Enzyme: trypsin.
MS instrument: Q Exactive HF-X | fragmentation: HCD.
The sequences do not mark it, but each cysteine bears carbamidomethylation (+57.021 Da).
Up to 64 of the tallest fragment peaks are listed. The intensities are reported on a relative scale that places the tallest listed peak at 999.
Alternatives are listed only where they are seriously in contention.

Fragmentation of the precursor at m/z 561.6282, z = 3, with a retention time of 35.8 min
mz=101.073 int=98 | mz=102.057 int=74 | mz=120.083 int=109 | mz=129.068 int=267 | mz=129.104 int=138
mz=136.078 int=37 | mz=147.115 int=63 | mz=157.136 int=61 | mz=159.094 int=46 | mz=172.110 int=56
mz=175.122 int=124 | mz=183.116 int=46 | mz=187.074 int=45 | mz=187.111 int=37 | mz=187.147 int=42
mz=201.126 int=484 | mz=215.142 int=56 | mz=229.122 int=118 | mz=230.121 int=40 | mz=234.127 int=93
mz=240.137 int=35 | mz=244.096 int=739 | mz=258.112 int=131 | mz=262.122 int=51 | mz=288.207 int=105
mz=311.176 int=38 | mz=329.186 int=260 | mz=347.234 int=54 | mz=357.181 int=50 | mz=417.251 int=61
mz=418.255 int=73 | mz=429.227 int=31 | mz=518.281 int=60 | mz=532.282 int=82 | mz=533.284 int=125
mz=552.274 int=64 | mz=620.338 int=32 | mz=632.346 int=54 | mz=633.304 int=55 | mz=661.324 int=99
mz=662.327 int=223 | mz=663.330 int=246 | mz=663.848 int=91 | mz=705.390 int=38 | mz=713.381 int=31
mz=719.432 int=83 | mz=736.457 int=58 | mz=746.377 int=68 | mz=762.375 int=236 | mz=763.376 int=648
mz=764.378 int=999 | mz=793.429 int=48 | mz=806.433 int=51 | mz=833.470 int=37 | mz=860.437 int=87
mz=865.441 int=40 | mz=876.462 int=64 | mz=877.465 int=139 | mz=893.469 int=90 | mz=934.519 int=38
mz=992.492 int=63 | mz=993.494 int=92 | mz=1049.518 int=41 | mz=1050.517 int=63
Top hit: AGEVSGFTTNPSLM[+15.9949]KK (high, 90%)
Modified residues: oxidation on M14
Monoisotopic mass: 1681.8345 Da
Intensity explained: 19%
Bond coverage: 8 of 15
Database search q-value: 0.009
Residues whose order the peaks leave open: A1-G2, G6-F7, N10-K15
Fragment assignments:
mz=101.073 int=98 <a2> | mz=102.057 int=74 <imm(E)> | mz=120.083 int=109 <imm(F)> | mz=129.068 int=267 <b2> | mz=129.104 int=138 <y1-H2O>
mz=136.078 int=37 <n/a> | mz=147.115 int=63 <y1> | mz=157.136 int=61 <n/a> | mz=159.094 int=46 <n/a> | mz=172.110 int=56 <n/a>
mz=175.122 int=124 <n/a> | mz=183.116 int=46 <n/a> | mz=187.074 int=45 <n/a> | mz=187.111 int=37 <n/a> | mz=187.147 int=42 <n/a>
mz=201.126 int=484 <n/a> | mz=215.142 int=56 <n/a> | mz=229.122 int=118 <n/a> | mz=230.121 int=40 <a3> | mz=234.127 int=93 <n/a>
mz=240.137 int=35 <n/a> | mz=244.096 int=739 <n/a> | mz=258.112 int=131 <b3> | mz=262.122 int=51 <n/a> | mz=288.207 int=105 <n/a>
mz=311.176 int=38 <n/a> | mz=329.186 int=260 <a4> | mz=347.234 int=54 <n/a> | mz=357.181 int=50 <b4> | mz=417.251 int=61 <n/a>
mz=418.255 int=73 <n/a> | mz=429.227 int=31 <n/a> | mz=518.281 int=60 <y9++> | mz=532.282 int=82 <n/a> | mz=533.284 int=125 <n/a>
mz=552.274 int=64 <n/a> | mz=620.338 int=32 <y11++> | mz=632.346 int=54 <n/a> | mz=633.304 int=55 <n/a> | mz=661.324 int=99 <n/a>
mz=662.327 int=223 <n/a> | mz=663.330 int=246 <n/a> | mz=663.848 int=91 <y12++> | mz=705.390 int=38 <n/a> | mz=713.381 int=31 <y13++>
mz=719.432 int=83 <n/a> | mz=736.457 int=58 <n/a> | mz=746.377 int=68 <n/a> | mz=762.375 int=236 <n/a> | mz=763.376 int=648 <n/a>
mz=764.378 int=999 <n/a> | mz=793.429 int=48 <n/a> | mz=806.433 int=51 <n/a> | mz=833.470 int=37 <y7> | mz=860.437 int=87 <n/a>
mz=865.441 int=40 <n/a> | mz=876.462 int=64 <n/a> | mz=877.465 int=139 <n/a> | mz=893.469 int=90 <n/a> | mz=934.519 int=38 <y8>
mz=992.492 int=63 <n/a> | mz=993.494 int=92 <n/a> | mz=1049.518 int=41 <n/a> | mz=1050.517 int=63 <n/a>